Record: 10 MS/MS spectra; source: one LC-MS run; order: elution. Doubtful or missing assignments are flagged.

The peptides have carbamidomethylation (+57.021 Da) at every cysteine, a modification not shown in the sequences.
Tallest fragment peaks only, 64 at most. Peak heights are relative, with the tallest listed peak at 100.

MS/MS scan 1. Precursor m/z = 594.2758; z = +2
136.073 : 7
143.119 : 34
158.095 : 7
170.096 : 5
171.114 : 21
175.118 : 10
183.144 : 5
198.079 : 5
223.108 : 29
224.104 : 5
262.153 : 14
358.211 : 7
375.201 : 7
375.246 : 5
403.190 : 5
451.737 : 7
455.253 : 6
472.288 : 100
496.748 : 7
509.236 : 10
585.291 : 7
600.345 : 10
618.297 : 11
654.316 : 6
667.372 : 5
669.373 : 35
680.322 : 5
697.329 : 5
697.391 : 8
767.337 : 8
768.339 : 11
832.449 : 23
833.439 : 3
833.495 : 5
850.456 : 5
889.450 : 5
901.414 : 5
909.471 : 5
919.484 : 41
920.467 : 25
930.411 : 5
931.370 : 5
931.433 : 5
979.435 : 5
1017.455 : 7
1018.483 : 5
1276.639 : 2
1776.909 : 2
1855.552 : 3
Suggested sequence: GISYS[Phospho]QPLSR
Posterior probability: 0.98
Not ruled out: none
PTMs: phosphorylation on S5; Monoisotopic mass: 1186.5384 Da; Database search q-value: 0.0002; Order not fixed by the main ion series: G1-I2, P7-L8
Ions assigned: 136.073 [imm(Y)], 143.119 [a2+], 158.095 [y1-NH3+], 171.114 [b2+], 175.118 [y1+], 262.153 [y2+], 358.211 [y3-NH3+], 403.190 [b4-H2O+], 455.253 [y4-NH3+], 472.288 [y4+], 600.345 [y5+], 618.297 [b6-H3PO4+], 669.373 [y6-H3PO4+], 767.337 [y6+], 930.411 [y7+], 1017.455 [y8+]

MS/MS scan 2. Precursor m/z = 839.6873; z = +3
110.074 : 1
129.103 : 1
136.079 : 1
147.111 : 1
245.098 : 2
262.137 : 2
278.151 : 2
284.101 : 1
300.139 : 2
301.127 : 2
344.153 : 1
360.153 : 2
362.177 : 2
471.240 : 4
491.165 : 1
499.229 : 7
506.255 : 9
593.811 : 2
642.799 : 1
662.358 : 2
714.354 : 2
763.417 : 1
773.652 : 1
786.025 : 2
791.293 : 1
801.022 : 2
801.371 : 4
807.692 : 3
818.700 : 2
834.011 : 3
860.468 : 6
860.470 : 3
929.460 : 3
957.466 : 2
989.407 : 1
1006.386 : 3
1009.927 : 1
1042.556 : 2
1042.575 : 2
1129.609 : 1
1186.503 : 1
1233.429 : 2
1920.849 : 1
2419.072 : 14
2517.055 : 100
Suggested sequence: TPYHPM[Oxidation]MDEDGSLS[Phospho]PTRPFDK
Posterior probability: 0.80
Not ruled out: TPYHPMM[Oxidation]DEDGS[Phospho]LSPTRPFDK (prob. 0.10); TPYHPM[Oxidation]MDEDGS[Phospho]LSPTRPFDK (prob. 0.05)
Ions assigned, taking the likeliest candidate: 129.103 [y1-H2O+], 147.111 [y1+], 262.137 [y2+], 344.153 [b3-H2O+], 360.153 [internal PFD], 362.177 [b3+], 499.229 [b4+], 506.255 [y4+], 593.811 [y11-H3PO4++], 642.799 [y11++], 662.358 [y5+], 714.354 [internal PTRPFD], 763.417 [y6+], 773.652 [y19+++], 834.011 [parent-NH3+++], 860.468 [y7+], 1006.386 [b17++], 1009.927 [y17++], 1042.575 [y9-H3PO4+], 1129.609 [y10-H3PO4+], 1233.429 [b10+], 1920.849 [y17-H3PO4+]

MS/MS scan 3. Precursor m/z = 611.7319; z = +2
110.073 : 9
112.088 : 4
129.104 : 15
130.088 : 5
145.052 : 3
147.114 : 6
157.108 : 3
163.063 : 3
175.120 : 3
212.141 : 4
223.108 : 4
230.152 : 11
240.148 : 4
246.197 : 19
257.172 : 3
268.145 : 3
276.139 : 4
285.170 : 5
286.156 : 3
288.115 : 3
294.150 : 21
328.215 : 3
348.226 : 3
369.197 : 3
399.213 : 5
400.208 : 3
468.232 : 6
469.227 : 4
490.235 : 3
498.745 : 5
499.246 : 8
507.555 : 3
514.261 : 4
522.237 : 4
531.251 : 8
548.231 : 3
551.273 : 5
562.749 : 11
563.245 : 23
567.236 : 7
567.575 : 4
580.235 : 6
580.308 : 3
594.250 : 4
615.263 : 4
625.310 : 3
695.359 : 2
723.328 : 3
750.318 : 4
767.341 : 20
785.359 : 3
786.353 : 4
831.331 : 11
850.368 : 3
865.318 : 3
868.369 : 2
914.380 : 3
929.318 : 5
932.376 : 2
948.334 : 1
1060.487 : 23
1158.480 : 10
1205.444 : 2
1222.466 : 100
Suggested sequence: RQNS[Phospho]M[Oxidation]TDM[Oxidation]K
Posterior probability: 0.90
Not ruled out: RQNSM[Oxidation]T[Phospho]DM[Oxidation]K (prob. 0.05)
PTMs: phosphorylation on S4, oxidation on M5 and oxidation on M8; Monoisotopic mass: 1221.4519 Da; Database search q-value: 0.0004; Order not fixed by the main ion series: R1-Q2, S4-D7
Ions assigned, taking the likeliest candidate: 112.088 [imm(R-NH3)], 129.104 [y1-H2O+], 130.088 [y1-NH3+], 147.114 [y1+], 230.152 [y2-CH4SO+], 257.172 [a2+], 268.145 [b2-NH3+], 276.139 [y2-H2O+], 285.170 [b2+], 294.150 [y2+], 399.213 [b3+], 468.232 [b4-H3PO4+], 562.749 [parent-H3PO4++], 615.263 [b5-H3PO4+], 831.331 [b7-H3PO4+], 929.318 [b7+], 1222.466 [parent+]

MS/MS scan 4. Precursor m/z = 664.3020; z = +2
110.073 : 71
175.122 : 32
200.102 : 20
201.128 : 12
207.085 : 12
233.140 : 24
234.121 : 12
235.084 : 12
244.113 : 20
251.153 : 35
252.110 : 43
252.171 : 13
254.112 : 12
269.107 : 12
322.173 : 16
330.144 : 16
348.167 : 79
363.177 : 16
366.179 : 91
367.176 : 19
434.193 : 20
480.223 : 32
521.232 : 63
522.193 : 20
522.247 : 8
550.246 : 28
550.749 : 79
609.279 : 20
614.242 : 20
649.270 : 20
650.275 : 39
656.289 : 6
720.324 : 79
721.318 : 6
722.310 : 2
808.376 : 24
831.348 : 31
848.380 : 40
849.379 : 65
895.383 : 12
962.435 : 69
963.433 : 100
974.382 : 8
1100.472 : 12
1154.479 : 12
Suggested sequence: DLHNQAQSSGDR
Posterior probability: 0.99
Not ruled out: none
PTMs: none; Monoisotopic mass: 1326.5913 Da; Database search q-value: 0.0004; Order not fixed by the main ion series: D1-L2, A6-Q7, S9-D11
Ions assigned: 110.073 [imm(H)], 175.122 [y1+], 200.102 [internal QA], 252.110 [internal HN], 330.144 [y3-NH3+], 348.167 [b3-H2O+], 366.179 [b3+], 434.193 [y4+], 480.223 [b4+], 521.232 [y5+], 550.246 [y10++], 720.324 [y7+], 831.348 [y8-NH3+], 848.380 [y8+], 962.435 [y9+], 963.433 [b9-H2O+]

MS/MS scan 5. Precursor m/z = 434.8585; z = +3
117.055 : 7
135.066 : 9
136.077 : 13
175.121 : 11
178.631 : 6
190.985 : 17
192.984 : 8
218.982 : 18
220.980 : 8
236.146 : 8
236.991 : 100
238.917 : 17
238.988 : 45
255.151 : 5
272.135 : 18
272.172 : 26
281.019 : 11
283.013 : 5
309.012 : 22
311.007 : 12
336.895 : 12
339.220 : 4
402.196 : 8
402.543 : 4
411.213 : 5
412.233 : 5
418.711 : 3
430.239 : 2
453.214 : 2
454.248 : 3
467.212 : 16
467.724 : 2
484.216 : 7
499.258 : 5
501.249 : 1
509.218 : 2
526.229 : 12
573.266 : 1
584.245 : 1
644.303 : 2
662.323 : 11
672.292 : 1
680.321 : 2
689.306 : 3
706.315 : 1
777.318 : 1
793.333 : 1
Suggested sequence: RRDDYSAS[Phospho]PR
Posterior probability: 0.80
Not ruled out: RRDDYS[Phospho]ASPR (prob. 0.20)
Ions assigned, taking the likeliest candidate: 136.077 [imm(Y)], 175.121 [y1+], 272.135 [b4++], 272.172 [y2+], 402.196 [parent-H3PO4+++], 411.213 [b3-NH3+], 412.233 [y4-H3PO4+], 467.212 [b8-H3PO4++], 499.258 [y5-H3PO4+], 526.229 [b4-NH3+], 662.323 [y6-H3PO4+], 689.306 [b5-NH3+], 706.315 [b5+]

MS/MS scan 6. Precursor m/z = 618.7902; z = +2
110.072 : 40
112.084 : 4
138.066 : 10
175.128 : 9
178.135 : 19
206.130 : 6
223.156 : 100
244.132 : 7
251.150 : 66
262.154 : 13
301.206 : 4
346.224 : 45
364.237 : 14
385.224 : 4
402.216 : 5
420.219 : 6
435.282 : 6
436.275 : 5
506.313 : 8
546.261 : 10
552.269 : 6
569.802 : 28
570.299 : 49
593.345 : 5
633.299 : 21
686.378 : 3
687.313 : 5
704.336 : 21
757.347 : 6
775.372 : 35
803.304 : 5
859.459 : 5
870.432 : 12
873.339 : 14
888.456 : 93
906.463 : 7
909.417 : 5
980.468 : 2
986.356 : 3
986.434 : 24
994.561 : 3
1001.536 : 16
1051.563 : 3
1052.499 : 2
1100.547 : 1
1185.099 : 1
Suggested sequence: HILAASGS[Phospho]ASSR
Posterior probability: 0.45
Not ruled out: HILAASGSAS[Phospho]SR (prob. 0.45)
Ions assigned, taking the likeliest candidate: 110.072 [imm(H)], 223.156 [a2+], 251.150 [b2+], 262.154 [y2+], 346.224 [b3-H2O+], 364.237 [b3+], 402.216 [y4-H2O+], 420.219 [y4+], 435.282 [b4+], 506.313 [b5+], 546.261 [y6-H3PO4+], 569.802 [parent-H3PO4++], 593.345 [b6+], 633.299 [y7-H3PO4+], 704.336 [y8-H3PO4+], 775.372 [y9-H3PO4+], 873.339 [y9+], 888.456 [y10-H3PO4+], 986.434 [y10+], 1001.536 [y11-H3PO4+]

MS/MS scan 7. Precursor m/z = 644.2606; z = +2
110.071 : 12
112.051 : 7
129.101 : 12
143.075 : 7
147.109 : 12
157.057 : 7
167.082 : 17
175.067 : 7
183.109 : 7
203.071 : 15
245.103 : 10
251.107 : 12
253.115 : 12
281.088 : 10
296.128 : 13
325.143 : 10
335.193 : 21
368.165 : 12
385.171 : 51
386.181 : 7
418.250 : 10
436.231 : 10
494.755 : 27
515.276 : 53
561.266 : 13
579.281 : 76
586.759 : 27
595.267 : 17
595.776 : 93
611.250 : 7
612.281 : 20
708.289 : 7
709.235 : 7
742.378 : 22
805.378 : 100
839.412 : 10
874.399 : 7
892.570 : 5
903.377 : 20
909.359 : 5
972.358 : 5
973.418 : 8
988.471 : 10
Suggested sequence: SDLS[Phospho]PEPM[Oxidation]STK
Posterior probability: 0.90
Not ruled out: none
PTMs: phosphorylation on S4 and oxidation on M8; Monoisotopic mass: 1286.5102 Da; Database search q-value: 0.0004; Order not fixed by the main ion series: S1-L3, P5-E6, P7-M8, S9-K11
Ions assigned: 129.101 [y1-H2O+], 335.193 [y3+], 385.171 [b4-H3PO4+], 561.266 [y5-H2O+], 579.281 [y5+], 595.267 [parent-H3PO4++], 709.235 [b6+], 805.378 [y7+], 874.399 [y8-H3PO4+], 972.358 [y8+]

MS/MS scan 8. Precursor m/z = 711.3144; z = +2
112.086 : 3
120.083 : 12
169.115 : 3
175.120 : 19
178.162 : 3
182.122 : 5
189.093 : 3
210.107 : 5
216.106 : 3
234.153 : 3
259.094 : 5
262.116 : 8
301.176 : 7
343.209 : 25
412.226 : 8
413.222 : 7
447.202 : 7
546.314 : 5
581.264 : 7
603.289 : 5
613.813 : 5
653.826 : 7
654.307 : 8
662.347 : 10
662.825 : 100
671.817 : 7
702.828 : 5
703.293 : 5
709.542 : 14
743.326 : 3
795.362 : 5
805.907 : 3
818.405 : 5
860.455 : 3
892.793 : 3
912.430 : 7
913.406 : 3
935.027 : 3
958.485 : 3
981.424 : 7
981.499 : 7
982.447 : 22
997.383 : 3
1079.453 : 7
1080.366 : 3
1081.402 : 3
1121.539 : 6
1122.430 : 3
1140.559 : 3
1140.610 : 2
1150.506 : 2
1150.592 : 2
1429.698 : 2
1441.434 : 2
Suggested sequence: FNTTYERS[Phospho]PAR
Posterior probability: 0.99
Not ruled out: none
PTMs: phosphorylation on S8; Monoisotopic mass: 1420.6136 Da; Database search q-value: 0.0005; Order not fixed by the main ion series: F1-N2, T3-Y5, E6-R7, P9-A10
Ions assigned: 112.086 [imm(R-NH3)], 120.083 [imm(F)], 175.120 [y1+], 262.116 [b2+], 343.209 [y3+], 412.226 [y4-H3PO4+], 795.362 [y6+], 912.430 [b7+], 981.424 [b8-H3PO4+]

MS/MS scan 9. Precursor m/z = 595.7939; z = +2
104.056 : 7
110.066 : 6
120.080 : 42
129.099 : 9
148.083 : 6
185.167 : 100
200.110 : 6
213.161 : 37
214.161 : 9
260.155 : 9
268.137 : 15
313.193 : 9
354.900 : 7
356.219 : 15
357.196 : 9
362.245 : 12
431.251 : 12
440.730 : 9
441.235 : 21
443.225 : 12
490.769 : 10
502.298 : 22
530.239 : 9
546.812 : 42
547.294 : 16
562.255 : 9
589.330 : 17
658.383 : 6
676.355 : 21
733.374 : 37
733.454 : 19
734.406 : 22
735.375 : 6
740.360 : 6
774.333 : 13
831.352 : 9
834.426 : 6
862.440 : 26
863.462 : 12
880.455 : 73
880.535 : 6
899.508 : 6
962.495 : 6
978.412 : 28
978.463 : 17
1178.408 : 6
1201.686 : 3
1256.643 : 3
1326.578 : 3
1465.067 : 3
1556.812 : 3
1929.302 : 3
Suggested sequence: LVFGSSAS[Phospho]SKK
Posterior probability: 0.75
Not ruled out: LVFGSSASS[Phospho]KK (prob. 0.20)
Ions assigned, taking the likeliest candidate: 120.080 [imm(F)], 185.167 [a2+], 213.161 [b2+], 362.245 [y3+], 431.251 [y4-H3PO4+], 440.730 [y9-H3PO4++], 502.298 [y5-H3PO4+], 530.239 [y10-H2O++], 546.812 [parent-H3PO4++], 589.330 [y6-H3PO4+], 676.355 [y7-H3PO4+], 733.374 [y8-H3PO4+], 774.333 [y7+], 831.352 [y8+], 880.455 [y9-H3PO4+], 978.412 [y9+]

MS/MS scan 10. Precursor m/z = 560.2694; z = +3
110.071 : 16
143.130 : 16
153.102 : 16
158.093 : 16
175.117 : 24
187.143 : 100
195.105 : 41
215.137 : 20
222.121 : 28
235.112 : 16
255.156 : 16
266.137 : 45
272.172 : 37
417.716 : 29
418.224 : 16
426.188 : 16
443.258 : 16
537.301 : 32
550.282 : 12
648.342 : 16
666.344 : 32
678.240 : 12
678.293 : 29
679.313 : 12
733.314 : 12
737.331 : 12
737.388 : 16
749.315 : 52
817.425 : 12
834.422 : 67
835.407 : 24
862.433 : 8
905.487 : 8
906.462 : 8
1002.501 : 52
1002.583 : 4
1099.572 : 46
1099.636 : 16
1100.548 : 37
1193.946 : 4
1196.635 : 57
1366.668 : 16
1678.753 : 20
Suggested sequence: TIS[Phospho]TPPPAPAEQHPR
Posterior probability: 0.50
Not ruled out: TIST[Phospho]PPPAPAEQHPR (prob. 0.40)
Ions assigned, taking the likeliest candidate: 110.071 [imm(H)], 158.093 [y1-NH3+], 175.117 [y1+], 187.143 [a2+], 215.137 [b2+], 272.172 [y2+], 417.716 [y7++], 550.282 [y10++], 666.344 [y5+], 834.422 [y7+], 1002.501 [y9+], 1099.572 [y10+], 1196.635 [y11+], 1366.668 [y13-H3PO4+]

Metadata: The study asks how abscisic acid signalling through protein phosphorylation changes during after-ripening, when barley seed dormancy is lost. Phosphoproteomes of embryos from barley grains were compared. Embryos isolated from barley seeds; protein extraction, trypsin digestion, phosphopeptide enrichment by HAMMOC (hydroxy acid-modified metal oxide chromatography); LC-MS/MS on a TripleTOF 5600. Sample conditions: organism: Hordeum vulgare; material: seed embryo; extract: phosphopeptide enrichment (HAMMOC). Protease used: trypsin. MS used: TripleTOF 5600.